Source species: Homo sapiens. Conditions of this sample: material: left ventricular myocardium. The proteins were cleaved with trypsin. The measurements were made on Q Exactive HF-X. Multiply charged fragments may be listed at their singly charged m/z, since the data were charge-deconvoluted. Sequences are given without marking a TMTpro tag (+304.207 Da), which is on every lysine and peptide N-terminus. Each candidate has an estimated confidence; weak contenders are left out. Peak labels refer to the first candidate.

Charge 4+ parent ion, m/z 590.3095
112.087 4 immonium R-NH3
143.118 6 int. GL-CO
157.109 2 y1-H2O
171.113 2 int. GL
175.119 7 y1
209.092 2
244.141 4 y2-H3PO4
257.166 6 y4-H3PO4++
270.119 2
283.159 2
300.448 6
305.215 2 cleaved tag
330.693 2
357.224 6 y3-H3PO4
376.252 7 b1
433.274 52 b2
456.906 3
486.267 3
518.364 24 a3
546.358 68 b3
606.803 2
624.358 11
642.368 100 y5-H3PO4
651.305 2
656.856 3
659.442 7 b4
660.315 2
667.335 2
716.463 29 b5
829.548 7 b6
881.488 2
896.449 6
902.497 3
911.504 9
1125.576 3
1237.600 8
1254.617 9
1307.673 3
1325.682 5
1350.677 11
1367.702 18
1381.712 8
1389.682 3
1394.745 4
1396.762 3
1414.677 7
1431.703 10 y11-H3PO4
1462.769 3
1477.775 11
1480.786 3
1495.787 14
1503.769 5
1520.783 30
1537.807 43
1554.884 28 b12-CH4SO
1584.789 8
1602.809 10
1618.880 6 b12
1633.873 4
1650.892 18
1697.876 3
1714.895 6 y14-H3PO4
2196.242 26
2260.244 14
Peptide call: AGLLGLLEEM[+15.9949]RDERLS[+79.9663]R
Assignment confidence: confident, 99%
Error: -0.4 ppm; Matched intensity: 53%; Cleavages seen: 8 of 16; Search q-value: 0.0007; Stretches of unproven order: L7-D12, E13-S16